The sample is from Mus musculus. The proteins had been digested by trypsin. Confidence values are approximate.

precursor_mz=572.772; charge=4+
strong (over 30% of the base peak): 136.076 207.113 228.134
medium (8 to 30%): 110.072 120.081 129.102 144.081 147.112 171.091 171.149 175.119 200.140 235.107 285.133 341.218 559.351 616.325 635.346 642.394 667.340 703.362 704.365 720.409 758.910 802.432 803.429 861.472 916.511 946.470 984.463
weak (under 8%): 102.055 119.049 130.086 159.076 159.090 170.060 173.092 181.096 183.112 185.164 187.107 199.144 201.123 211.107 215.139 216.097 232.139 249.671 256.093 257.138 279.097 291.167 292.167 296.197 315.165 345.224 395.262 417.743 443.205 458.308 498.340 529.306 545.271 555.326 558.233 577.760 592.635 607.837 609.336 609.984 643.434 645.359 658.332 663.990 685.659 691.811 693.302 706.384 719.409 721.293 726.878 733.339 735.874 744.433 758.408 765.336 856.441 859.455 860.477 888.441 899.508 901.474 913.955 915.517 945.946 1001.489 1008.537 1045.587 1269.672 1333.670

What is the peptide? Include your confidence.
YAYDSAFHPDTGEKM[Oxidation]TLIGR (0.99)

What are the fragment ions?
imm E (102.06) | imm H (110.07) | imm F (120.08) | imm Y (136.08) | y1 (175.12) | a2 (207.11) | y2 (232.14) | b2 (235.11) | internal GEK (315.17) | y3 (345.22) | y7^2+ (417.74) | internal SAFH (443.21) | y4 (458.31) | y5 (559.35) | y16^3+ (592.64) | y6-64 (642.39) | y12-18^2+ (658.33) | y12^2+ (667.34) | y6 (706.38) | y13-18^2+ (726.88) | y13^2+ (735.87) | y16-64^2+ (856.44) | y16^2+ (888.44) | y17-64^2+ (913.96) | y17^2+ (945.95) | y12-64 (1269.67) | y12 (1333.67)

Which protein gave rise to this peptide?
Sideroflexin-1 (Sfxn1, Q99JR1), residues 73 to 92.

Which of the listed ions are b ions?
b2.